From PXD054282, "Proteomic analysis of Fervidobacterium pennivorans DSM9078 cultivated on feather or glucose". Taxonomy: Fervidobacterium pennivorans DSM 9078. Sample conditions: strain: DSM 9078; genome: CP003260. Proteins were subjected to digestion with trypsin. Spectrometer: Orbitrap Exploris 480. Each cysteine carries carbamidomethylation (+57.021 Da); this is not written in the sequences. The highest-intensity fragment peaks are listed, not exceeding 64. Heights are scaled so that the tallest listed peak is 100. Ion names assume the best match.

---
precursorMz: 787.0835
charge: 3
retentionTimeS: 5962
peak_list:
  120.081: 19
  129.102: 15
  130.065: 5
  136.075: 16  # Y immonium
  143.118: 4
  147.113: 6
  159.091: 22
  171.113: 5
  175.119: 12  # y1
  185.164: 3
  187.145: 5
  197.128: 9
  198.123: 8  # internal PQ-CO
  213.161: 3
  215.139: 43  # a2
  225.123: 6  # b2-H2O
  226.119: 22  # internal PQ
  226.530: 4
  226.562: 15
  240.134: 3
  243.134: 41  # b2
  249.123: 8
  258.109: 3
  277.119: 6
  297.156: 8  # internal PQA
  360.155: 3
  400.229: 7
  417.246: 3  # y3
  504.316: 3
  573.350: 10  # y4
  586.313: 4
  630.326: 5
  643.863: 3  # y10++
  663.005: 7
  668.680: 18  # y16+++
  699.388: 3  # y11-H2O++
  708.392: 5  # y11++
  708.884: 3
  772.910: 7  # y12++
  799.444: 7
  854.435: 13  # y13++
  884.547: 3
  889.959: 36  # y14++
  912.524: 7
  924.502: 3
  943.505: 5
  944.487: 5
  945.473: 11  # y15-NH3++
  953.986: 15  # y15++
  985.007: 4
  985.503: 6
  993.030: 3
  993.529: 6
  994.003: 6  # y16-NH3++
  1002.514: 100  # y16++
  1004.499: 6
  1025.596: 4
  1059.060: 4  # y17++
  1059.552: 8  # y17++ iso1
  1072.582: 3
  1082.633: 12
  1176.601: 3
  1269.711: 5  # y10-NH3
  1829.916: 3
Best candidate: ELIPQAYEELIQIMDRLER 0.99
Formula: C104H171N27O33S
Mass error: +1.4 ppm
Intensity explained: 62%
Residues the ladder does not order: E1-L2, L10-D15, L17-E18